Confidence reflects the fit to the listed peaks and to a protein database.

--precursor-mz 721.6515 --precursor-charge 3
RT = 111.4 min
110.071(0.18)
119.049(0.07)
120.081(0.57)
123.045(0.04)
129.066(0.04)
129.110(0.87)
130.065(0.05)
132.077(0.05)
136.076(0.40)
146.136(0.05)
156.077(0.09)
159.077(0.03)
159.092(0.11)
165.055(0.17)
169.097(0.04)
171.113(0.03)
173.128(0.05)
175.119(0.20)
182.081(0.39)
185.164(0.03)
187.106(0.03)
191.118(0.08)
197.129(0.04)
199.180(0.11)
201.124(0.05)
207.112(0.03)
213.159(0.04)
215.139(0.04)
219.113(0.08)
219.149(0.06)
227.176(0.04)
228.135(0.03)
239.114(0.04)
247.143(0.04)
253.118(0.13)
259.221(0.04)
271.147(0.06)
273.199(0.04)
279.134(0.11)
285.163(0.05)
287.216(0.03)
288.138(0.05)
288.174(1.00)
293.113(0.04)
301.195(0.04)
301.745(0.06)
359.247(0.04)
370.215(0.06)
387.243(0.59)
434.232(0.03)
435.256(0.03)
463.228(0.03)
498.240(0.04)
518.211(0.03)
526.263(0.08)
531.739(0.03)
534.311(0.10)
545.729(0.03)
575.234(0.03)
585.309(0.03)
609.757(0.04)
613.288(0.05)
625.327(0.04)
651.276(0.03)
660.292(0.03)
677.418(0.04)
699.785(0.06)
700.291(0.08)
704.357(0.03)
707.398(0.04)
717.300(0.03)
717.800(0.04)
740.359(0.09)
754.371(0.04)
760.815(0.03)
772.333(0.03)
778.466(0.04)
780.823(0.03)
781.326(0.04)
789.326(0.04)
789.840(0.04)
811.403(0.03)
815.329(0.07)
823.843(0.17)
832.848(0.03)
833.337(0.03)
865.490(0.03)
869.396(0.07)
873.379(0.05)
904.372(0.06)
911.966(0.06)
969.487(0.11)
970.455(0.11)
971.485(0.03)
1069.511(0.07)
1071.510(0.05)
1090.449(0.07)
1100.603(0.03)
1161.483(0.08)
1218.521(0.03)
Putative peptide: DGAHHGPTMWAGTNSGSVFAY, probability 99%
Modified residues: none; Error: +2.3 ppm; Backbone bonds with an ion: 13 of 20; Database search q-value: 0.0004; Source protein: Lethal(2) giant larvae protein homolog 1 (LLGL1, Q15334); Protein positions: 735-755; Measured neutral mass: 2161.933 Da; Order not fixed by the main ion series: D1-H5, P7-M9, V18-F19
Matched peaks: [(182.081, "y1+"), (253.118, "y2+"), (518.211, "b5+"), (575.234, "b6+"), (904.372, "b9+"), (1090.449, "b10+"), (545.729, "b10++"), (1161.483, "b11+"), (1218.521, "b12+"), (609.757, "b12++"), (660.292, "b13++"), (717.300, "b14++"), (760.815, "b15++"), (789.326, "b16++"), (832.848, "b17++"), (651.276, "b13-H2O++"), (780.823, "b16-NH3++"), (823.843, "b17-H2O++"), (873.379, "b18-H2O++"), (110.071, "immonium H"), (120.081, "immonium F"), (136.076, "immonium Y"), (159.092, "immonium W"), (717.800, "b14++ isotope"), (781.326, "b16-NH3++ isotope")]

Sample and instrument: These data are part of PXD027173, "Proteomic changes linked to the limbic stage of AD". The sample under study is from Homo sapiens. Recorded for this sample: material: brain tissue, entorhinal cortex; clinical group: Alzheimer's disease (Braak stage III-IV); extract: NAS-d3 chemical acetylation, unenriched peptides (global proteome and acetylome). The sample was digested using trypsin. Instrument used: Q Exactive HF. Fragmentation used: HCD.